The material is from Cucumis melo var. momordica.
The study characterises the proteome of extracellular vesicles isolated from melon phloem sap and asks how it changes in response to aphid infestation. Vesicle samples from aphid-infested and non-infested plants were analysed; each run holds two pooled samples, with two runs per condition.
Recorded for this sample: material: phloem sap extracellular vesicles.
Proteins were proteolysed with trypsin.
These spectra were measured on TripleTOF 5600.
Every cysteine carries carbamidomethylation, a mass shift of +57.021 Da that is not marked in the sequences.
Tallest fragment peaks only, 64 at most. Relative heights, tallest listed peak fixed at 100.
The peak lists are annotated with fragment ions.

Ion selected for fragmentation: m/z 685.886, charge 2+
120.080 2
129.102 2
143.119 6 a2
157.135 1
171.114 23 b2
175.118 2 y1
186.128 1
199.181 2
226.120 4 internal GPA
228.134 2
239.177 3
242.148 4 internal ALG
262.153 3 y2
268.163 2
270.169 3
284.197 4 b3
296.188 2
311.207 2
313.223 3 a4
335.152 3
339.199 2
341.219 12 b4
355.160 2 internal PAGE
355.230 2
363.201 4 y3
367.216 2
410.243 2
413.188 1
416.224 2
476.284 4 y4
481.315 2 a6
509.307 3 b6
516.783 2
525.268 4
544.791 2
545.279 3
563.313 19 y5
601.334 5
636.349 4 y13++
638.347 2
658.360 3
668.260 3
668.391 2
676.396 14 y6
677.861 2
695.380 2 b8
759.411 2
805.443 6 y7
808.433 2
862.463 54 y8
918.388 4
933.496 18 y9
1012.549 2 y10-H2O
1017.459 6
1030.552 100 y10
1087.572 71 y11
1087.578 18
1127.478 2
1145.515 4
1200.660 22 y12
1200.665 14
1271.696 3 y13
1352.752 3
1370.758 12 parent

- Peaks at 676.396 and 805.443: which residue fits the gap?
  The spacing of 129.047 matches glutamate (E), whose residue mass is 129.043.

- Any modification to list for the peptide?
  None to report.

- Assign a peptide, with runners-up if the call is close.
  VALGPAGELSLTSR
Conf.: confident
Next best: none

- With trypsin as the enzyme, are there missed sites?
  Missed sites: 0.

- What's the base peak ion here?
  m/z 1030.552 = y10; the last 10 residues (PAGELSLTSR), charge 1+.

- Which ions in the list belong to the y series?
  y1, y2, y3, y4, y5, y6, y7, y8, y9, y10, y11, y12 and y13.

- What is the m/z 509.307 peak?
  It is b6 at m/z 509.307: the first 6 residues (VALGPA), charge 1+.